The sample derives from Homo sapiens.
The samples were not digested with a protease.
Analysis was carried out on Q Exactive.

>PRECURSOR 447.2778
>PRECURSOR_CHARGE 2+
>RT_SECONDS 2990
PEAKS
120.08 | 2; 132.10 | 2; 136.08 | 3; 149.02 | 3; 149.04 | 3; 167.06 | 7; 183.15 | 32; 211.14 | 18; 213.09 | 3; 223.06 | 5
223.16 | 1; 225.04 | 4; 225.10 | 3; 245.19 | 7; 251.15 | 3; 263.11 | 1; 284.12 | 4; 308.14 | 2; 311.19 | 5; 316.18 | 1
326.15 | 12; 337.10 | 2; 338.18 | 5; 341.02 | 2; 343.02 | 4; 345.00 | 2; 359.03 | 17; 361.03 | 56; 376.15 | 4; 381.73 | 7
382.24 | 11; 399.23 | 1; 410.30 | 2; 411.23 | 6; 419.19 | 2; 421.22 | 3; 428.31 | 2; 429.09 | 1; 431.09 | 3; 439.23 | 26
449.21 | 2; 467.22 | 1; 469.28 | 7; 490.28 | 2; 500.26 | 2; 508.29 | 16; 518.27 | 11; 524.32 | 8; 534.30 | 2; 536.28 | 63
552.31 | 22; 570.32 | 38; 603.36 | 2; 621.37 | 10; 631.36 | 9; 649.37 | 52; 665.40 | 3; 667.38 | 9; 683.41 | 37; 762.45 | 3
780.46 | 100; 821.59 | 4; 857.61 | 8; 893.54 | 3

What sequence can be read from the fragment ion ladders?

The precursor sits at m/z 447.2778 with charge 2+, so the neutral mass is 892.541 Da.

y series, reading in from the C-terminus, initial value water plus a proton (19.018):
y1 132.10: +113.08 = L/I
y2 245.19: +113.09 = L/I
y3 382.24: +137.05 = H
y4 469.28: +87.04 = S
y5 570.32: +101.04 = T
y6 683.41: +113.09 = L/I
y7 780.46: +97.05 = P
Beyond the last y ion, up to the whole peptide (MH+): 113.09 = L/I

From the N-terminus, the b series, with one proton (1.007) as its origin:
b2 211.14: +210.13 = a gap, perhaps L/I + P
b ion 649.37: +438.23 = a stretch that the mass alone does not identify
b ion 762.45: +113.08 = L/I
Gap between the last b ion and the whole peptide (MH+, less water): 113.09 = L/I

LPLTSHIL matches; calculated mass 892.538 Da. Telling L from I takes more than these masses.

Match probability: 0.99
Fragment assignments: 780.46 y7, 536.28 internal-PLTSH, 649.37 b6, 570.32 y5, 683.41 y6, 183.15 a2, 439.23 internal-LTSH, 552.31 y5-H2O, 211.14 b2, 326.15 internal-TSH, 382.24 y3, 621.37 a6, 631.36 b6-H2O, 381.73 b7++, 245.19 y2, 469.28 y4, 338.18 internal-SHI, 251.15 internal-HI, 762.45 b7, 225.10 internal-SH, 665.40 y6-H2O, 893.54 precursor, 308.14 internal-TSH-H2O, 132.10 y1, 223.16 internal-HI-CO, 399.23 internal-PLTS, 316.18 b6-H2O++